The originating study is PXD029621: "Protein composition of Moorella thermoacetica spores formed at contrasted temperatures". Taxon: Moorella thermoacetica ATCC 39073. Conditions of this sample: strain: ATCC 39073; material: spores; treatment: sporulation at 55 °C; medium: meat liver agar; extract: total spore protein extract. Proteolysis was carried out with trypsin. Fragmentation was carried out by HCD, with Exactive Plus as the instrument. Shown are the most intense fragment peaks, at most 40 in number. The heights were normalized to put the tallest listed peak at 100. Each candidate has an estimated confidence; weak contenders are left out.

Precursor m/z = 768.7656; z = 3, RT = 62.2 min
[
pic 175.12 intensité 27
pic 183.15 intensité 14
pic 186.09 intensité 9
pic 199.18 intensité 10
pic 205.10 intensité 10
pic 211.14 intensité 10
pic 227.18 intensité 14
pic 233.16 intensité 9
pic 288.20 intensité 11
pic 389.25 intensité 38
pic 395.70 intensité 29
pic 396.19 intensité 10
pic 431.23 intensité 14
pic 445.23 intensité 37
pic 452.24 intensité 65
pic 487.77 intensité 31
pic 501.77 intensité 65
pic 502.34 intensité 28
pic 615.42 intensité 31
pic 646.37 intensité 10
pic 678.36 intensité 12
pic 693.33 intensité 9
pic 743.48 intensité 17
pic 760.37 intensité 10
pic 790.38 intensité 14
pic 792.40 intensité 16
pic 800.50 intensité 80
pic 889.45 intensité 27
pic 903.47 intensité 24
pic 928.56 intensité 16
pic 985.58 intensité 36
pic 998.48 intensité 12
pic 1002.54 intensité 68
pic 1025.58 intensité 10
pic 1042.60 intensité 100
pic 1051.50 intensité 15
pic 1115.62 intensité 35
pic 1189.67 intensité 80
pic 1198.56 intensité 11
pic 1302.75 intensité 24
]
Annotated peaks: 175.12 y1 +R; 288.20 y2 +I; 389.25 y3 +T; 502.34 y4 +L; 615.42 y5 +L; 743.48 y6 +Q; 800.50 y7 +G; 928.56 y8 +Q; 985.58 y9 +G; 1042.60 y10 +G; 1189.67 y11 +F; 1302.75 y12 +I; 211.14 b2 +LP; 646.37 b7; 903.47 b9 +QE; 452.24 b9^2; 1002.54 b10 +V; 501.77 b10^2; 1115.62 b11 +I; 1025.58 y10-17; 183.15 a2; 186.09 internal GQ; 199.18 internal LL-28; 205.10 internal FG; 227.18 internal LL
Ranking:
- LPGAVAHQEVIFGGQGQLLTIR	0.99
PTMs: none
Calculated mass: 2303.2750 Da
Mass error: -0.0 ppm
Intensity explained: 76%
Precursor neutral mass: 2303.275 Da
Order not shown by the fragments: L1-P2, G3-H7, Q8-E9